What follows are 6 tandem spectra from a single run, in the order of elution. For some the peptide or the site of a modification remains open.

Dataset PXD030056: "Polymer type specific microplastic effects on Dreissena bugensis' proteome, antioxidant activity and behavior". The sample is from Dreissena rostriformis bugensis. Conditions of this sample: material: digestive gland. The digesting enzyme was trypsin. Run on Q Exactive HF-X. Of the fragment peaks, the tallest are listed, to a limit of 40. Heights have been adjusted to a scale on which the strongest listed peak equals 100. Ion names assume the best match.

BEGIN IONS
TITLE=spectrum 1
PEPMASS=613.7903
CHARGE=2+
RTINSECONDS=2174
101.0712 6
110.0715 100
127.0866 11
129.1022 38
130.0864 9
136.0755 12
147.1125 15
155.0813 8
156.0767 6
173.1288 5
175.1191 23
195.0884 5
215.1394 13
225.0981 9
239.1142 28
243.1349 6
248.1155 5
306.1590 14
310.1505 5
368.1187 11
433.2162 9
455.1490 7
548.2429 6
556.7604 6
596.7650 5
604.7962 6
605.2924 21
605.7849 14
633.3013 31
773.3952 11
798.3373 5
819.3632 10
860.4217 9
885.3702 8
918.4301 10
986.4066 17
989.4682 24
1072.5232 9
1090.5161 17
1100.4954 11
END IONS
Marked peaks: no assignments
Best match: unidentified

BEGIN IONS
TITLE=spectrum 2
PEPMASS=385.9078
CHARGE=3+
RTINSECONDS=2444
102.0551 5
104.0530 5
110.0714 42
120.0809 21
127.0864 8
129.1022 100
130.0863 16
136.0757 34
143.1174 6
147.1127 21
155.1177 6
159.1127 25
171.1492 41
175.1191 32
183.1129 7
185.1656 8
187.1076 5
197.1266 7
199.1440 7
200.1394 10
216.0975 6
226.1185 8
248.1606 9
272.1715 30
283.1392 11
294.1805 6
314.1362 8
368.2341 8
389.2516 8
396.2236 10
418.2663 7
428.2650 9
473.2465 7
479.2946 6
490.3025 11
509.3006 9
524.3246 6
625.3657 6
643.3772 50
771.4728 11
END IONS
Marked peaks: y1 +K at 147.1127 | y2 +T at 248.1606 | y4 +GI at 418.2663 | y6 +PQ at 643.3772 | y7 +K at 771.4728 | y9++ +SV at 479.2946 | b2 +VV at 199.1440 | y1-H2O at 129.1022 | y1-NH3 at 130.0863 | y6-H2O at 625.3657 | a2 at 171.1492 | internal PQG at 283.1392 | internal PQGI at 396.2236
Best match: VVSVKPQGITK
Probability: 95%

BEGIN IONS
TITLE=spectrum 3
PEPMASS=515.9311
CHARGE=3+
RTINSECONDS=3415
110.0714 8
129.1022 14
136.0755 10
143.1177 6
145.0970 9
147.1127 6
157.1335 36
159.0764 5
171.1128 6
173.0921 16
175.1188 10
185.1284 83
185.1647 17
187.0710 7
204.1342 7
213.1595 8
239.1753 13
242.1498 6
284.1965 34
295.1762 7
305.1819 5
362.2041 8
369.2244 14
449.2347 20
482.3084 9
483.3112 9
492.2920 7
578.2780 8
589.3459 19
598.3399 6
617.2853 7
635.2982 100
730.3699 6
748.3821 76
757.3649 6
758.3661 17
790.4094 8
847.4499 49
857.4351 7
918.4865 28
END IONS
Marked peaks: y1 +R at 175.1188 | y4 +FGI at 492.2920 | y5 +P at 589.3459 | y5++ at 295.1762 | imm(H) at 110.0714 | imm(Y) at 136.0755
Best match: SEHSKGPAYPFGIR
Probability: 60%

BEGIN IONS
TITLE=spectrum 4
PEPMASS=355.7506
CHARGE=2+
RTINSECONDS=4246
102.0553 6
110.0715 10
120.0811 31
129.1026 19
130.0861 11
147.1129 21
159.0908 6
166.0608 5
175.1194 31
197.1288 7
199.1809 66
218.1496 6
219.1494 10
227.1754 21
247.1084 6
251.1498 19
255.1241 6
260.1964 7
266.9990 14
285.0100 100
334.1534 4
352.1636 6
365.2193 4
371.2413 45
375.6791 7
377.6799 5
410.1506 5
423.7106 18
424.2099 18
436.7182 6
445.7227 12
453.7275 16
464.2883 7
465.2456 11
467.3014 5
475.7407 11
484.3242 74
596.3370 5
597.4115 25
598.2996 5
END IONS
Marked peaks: no assignments
Best match: unidentified

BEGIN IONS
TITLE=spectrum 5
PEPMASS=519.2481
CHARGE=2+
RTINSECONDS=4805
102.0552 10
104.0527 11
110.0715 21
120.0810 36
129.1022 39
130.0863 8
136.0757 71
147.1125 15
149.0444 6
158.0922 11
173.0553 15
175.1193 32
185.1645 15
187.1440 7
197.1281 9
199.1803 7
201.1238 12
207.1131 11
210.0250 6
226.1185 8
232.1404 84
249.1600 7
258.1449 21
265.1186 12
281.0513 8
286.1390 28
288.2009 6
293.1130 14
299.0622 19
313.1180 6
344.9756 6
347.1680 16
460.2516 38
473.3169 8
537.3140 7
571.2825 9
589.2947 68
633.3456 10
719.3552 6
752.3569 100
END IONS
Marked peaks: y1 +R at 175.1193 | y2 +G at 232.1404 | y3 +D at 347.1680 | y4 +L at 460.2516 | y5 +E at 589.2947 | y6 +Y at 752.3569 | b2 +DG at 173.0553 | b3 +L at 286.1390 | y1-NH3 at 158.0922 | y5-H2O at 571.2825 | a3 at 258.1449 | internal YE-CO at 265.1186 | internal YE at 293.1130 | imm(E) at 102.0552 | imm(Y) at 136.0757
Best match: DGLYELDGR
Probability: 98%

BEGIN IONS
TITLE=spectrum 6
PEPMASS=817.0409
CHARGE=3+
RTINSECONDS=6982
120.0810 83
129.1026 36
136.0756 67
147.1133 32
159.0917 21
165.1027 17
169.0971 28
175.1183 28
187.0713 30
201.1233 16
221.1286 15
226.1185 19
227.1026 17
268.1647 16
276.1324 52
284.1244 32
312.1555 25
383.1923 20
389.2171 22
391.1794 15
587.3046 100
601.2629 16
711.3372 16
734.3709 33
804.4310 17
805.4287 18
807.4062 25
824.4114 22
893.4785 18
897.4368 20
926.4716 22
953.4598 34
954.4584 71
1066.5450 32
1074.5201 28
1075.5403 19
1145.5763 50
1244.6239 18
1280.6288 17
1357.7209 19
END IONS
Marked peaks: y1 +K at 147.1133 | y3 +DE at 391.1794 | y5 +PV at 587.3046 | y6 +F at 734.3709 | y7 +Y at 897.4368 | y8 +G at 954.4584 | y1-H2O at 129.1026 | b3-H2O at 268.1647 | b6-NH3 at 601.2629 | internal PVD at 312.1555 | imm(F) at 120.0810 | imm(Y) at 136.0756
Best match: ATISNMC(cam)PEYGATVGYFPVDEK
Probability: 90%